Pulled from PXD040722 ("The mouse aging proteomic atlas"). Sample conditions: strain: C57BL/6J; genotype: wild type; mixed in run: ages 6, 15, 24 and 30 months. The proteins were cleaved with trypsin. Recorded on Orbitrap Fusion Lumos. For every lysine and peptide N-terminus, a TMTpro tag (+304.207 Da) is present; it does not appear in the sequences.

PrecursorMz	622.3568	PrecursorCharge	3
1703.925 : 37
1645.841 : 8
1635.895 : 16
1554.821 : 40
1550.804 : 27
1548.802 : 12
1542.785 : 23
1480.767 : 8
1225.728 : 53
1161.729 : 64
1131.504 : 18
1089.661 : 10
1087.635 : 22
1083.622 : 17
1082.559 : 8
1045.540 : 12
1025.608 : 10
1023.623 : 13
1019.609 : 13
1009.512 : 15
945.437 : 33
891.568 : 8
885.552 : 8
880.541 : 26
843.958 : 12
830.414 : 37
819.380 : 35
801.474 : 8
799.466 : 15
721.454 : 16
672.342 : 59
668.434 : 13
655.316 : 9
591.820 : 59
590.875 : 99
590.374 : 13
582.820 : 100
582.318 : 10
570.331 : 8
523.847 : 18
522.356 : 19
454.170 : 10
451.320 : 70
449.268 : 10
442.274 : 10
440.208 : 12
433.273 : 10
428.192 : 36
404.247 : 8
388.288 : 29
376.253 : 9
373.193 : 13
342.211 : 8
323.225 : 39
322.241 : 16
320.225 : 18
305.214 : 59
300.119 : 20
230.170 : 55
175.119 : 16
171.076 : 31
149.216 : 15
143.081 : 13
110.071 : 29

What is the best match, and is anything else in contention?
HQISM[+15.9949]QVAQAK
Estimated confidence: secure, 99%

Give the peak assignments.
{"H immonium": 110.071, "intact tag": 305.214, "b3^2": 342.211, "b1": 442.274, "y1": 451.320, "y2": 522.356, "b2": 570.331, "y8-H2O^2": 582.820, "y8^2": 591.820, "y4": 721.454, "b6": 1045.540}

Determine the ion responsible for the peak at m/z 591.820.
The signal at m/z 591.820 is annotated y8^2: the last 8 residues (SMQVAQAK), charge 2+.

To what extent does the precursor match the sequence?
Referenced to the computed m/z of 622.3568, the error is 0.0 ppm.

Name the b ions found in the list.
b1, b2, b3 and b6.

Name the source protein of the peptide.
1-acyl-sn-glycerol-3-phosphate acyltransferase delta (Agpat4, Q8K4X7), residues 185 to 195.